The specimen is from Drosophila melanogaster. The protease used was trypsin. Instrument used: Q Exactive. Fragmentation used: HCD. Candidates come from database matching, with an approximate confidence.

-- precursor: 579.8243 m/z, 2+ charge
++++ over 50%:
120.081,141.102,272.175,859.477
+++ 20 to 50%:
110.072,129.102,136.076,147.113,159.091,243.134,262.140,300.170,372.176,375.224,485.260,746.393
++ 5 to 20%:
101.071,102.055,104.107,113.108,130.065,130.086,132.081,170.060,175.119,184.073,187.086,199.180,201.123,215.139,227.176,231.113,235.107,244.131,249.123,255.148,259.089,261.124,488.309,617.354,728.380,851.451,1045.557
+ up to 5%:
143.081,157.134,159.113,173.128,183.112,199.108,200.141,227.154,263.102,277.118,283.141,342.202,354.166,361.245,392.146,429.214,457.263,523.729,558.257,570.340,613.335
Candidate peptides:
* IWLEELLDK (confident, 99%)
PTMs: none
Backbone bonds with an ion: 8 of 8
Measured neutral mass: 1157.634 Da
Marked peaks: 147.113 is y1+ | 262.140 is y2+ | 375.224 is y3+ | 488.309 is y4+ | 617.354 is y5+ | 746.393 is y6+ | 859.477 is y7+ | 1045.557 is y8+ | 300.170 is b2+ | 129.102 is y1-H2O+ | 130.086 is y1-NH3+ | 244.131 is y2-H2O+ | 728.380 is y6-H2O+ | 272.175 is a2+ | 342.202 is internal LLD | 354.166 is internal LEE-H2O | 372.176 is internal LEE | 429.214 is internal WLE | 485.260 is internal LEEL | 558.257 is internal WLEE | 102.055 is Imm-E | 159.091 is Imm-W